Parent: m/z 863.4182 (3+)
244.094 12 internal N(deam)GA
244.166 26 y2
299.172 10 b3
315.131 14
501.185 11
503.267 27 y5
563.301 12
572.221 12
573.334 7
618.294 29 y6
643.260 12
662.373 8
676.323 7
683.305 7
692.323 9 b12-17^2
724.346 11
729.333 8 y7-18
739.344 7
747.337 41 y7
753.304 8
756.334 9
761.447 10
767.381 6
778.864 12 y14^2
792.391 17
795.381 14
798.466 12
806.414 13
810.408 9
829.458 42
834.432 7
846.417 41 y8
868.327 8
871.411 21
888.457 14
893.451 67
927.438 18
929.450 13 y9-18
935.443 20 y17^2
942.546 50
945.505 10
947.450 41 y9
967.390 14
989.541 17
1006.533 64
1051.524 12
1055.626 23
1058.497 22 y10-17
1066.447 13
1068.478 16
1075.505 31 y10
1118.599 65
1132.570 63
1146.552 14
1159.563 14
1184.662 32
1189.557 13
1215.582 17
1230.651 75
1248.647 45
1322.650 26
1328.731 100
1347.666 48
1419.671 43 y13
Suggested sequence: LGQFC(cam)LALEHAC(cam)IQTVEN(deam)GAMPK (0.98)
Mods: carbamidomethylation on C5, carbamidomethylation on C12 and deamidation on N18
Calculated monoisotopic mass: 2587.2233 Da
Matched intensity: 26%
Cleavages seen: 11 of 22
Precursor neutral mass: 2587.233 Da
Residues whose order the peaks leave open: L1-Q3, F4-L6, A7-E9, A11-I13, G19-M21, P22-K23

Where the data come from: The study's record names Homo sapiens and Toxoplasma gondii RH. Conditions of this sample: strain: RH AP2XII-1 mAID / AP2XI-2 mAID; material: infected human foreskin fibroblast cells; genotype: AP2XII-1 and AP2XI-2 conditional double knockdown (auxin-inducible degron); treatment: indole-3-acetic acid (AP2 depletion); time: 48 h; medium: DMEM with 10% fetal bovine serum. Digested with trypsin. What were the spectra measured on? Q Exactive HF.